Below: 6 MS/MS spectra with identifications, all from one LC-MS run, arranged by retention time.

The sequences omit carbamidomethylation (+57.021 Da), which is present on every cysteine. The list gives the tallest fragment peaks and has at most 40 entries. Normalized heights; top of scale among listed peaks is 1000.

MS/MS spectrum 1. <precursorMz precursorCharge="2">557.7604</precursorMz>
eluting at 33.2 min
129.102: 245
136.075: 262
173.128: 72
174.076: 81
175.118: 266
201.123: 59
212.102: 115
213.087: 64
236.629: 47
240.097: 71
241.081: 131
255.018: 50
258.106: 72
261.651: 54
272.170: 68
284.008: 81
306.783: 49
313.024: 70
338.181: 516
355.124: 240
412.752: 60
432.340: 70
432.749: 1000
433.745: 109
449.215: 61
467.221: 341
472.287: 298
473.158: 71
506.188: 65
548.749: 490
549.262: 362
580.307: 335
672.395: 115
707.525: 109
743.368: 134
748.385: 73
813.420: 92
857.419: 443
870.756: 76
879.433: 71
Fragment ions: 136.075 [Imm-Y], 175.118 [y1], 240.097 [b2-H2O], 241.081 [b2-NH3], 258.106 [b2], 338.181 [y2], 355.124 [b3-NH3], 449.215 [y3-H2O], 467.221 [y3], 548.749 [precursor-H2O^2], 580.307 [y4], 743.368 [y5], 857.419 [y6]
Match: QENYLEYR
Assignment confidence: 0.99
Other contenders: none close
Explained intensity: 48%

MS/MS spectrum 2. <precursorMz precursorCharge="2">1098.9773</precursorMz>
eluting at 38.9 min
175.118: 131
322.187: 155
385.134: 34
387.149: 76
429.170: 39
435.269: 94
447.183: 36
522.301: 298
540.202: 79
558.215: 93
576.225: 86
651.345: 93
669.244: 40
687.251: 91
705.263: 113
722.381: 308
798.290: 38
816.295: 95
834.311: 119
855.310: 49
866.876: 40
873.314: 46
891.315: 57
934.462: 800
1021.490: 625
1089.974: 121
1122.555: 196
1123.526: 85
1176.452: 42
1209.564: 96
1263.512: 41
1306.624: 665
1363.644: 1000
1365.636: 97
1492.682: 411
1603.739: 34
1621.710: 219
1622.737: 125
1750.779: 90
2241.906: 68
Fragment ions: 175.118 [y1], 322.187 [y2], 387.149 [int. QEE], 429.170 [b5-H2O], 435.269 [y3], 447.183 [b5], 522.301 [y4], 558.215 [b6-H2O], 576.225 [b6], 651.345 [y5], 687.251 [b7-H2O], 705.263 [b7], 722.381 [y6], 816.295 [b8-H2O], 834.311 [b8], 866.876 [y16-H2O^2], 873.314 [b9-H2O], 934.462 [y8], 1021.490 [y9], 1089.974 [precursor-H2O^2], 1122.555 [y10], 1176.452 [b12], 1209.564 [y11], 1263.512 [b13], 1306.624 [y12], 1363.644 [y13], 1492.682 [y14], 1603.739 [y15-H2O], 1621.710 [y15], 1750.779 [y16]
Match: GSSSQEEEGPSTSPDAESLFR
Assignment confidence: 0.99
Other contenders: none close
Explained intensity: 90%

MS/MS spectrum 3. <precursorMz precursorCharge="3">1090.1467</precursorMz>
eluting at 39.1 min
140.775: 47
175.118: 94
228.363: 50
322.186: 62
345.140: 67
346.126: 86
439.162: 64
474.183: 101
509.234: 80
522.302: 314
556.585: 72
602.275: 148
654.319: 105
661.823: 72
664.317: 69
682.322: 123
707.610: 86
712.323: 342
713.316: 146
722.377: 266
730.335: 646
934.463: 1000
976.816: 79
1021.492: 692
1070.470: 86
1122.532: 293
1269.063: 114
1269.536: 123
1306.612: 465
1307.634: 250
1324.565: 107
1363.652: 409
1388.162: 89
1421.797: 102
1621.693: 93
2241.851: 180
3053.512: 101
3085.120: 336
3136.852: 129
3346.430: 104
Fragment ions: 175.118 [y1], 322.186 [y2], 345.140 [int. SQE], 474.183 [int. SQEE], 522.302 [y4], 682.322 [y13^2], 722.377 [y6], 934.463 [y8], 1021.492 [y9], 1070.470 [y20^2], 1122.532 [y10], 1269.063 [y24^2], 1306.612 [y12], 1324.565 [y25-NH3^2], 1363.652 [y13]
Match: TCWRQPNEGSSSQEEEGPSTSPDAESLFR
Assignment confidence: 0.90
Other contenders: none close
Explained intensity: 54%

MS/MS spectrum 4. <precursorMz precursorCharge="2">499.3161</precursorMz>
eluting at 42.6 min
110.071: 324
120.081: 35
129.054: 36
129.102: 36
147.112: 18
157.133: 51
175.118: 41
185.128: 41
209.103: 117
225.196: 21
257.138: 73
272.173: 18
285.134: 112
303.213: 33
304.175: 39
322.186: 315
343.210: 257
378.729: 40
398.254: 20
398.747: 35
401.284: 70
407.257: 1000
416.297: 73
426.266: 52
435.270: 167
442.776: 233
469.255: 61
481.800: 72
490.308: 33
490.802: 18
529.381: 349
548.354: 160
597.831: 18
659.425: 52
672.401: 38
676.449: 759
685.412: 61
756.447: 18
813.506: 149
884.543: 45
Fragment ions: 110.071 [Imm-H], 120.081 [Imm-F], 129.102 [y1-H2O], 147.112 [y1], 157.133 [a2], 185.128 [b2], 209.103 [int. AH], 257.138 [int. HF-CO], 285.134 [int. HF], 303.213 [y2], 304.175 [b3-H2O], 322.186 [b3], 398.747 [y6-NH3^2], 407.257 [y6^2], 416.297 [y3], 426.266 [b7^2], 442.776 [y7^2], 469.255 [b4], 490.308 [precursor-H2O^2], 490.802 [precursor-NH3^2], 529.381 [y4], 659.425 [y5-NH3], 676.449 [y5], 813.506 [y6], 884.543 [y7]
Match: LAHFLLRK
Assignment confidence: 0.99
Other contenders: none close
Explained intensity: 80%

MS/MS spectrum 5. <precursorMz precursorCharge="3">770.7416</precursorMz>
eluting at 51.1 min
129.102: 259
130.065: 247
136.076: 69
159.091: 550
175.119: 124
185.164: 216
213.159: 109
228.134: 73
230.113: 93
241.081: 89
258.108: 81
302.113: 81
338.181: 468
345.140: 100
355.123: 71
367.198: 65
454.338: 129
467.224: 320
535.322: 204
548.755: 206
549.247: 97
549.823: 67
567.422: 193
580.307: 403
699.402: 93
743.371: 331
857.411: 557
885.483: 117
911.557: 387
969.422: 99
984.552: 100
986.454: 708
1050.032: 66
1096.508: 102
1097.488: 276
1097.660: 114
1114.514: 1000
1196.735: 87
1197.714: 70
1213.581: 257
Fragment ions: 136.076 [Imm-Y], 159.091 [Imm-W], 175.119 [y1], 228.134 [int. VQ], 230.113 [int. TQ], 258.108 [int. QE], 338.181 [y2], 467.224 [y3], 548.755 [y8-H2O^2], 549.247 [y8-NH3^2], 580.307 [y4], 743.371 [y5], 857.411 [y6], 969.422 [y7-NH3], 986.454 [y7], 1096.508 [y8-H2O], 1097.488 [y8-NH3], 1114.514 [y8], 1213.581 [y9]
Match: [Acetyl]-RKLLTQEWVQENYLEYR
Assignment confidence: 0.90
Other contenders: none close
Explained intensity: 67%

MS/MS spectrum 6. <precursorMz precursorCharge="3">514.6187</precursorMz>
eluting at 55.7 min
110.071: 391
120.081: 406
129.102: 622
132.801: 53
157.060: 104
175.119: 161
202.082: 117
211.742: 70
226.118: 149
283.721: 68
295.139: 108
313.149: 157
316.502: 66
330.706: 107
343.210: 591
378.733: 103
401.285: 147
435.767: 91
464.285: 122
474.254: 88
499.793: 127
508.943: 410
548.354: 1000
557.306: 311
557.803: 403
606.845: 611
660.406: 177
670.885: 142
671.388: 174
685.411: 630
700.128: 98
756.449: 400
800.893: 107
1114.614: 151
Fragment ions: 110.071 [Imm-H], 120.081 [Imm-F], 175.119 [y1], 202.082 [b2], 313.149 [b3-NH3], 343.210 [y5^2], 378.733 [y6^2], 401.285 [y3], 499.793 [y8^2], 508.943 [precursor-NH3^3], 548.354 [y4], 557.306 [y9^2], 557.803 [y9^2 isotope], 606.845 [y10^2], 670.885 [y11^2], 671.388 [y11^2 isotope], 685.411 [y5], 756.449 [y6]
Match: SNKVDELAHFLLR
Assignment confidence: 0.99
Other contenders: none close
Explained intensity: 74%

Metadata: The biological material was derived from Homo sapiens. Fragmentation used: HCD.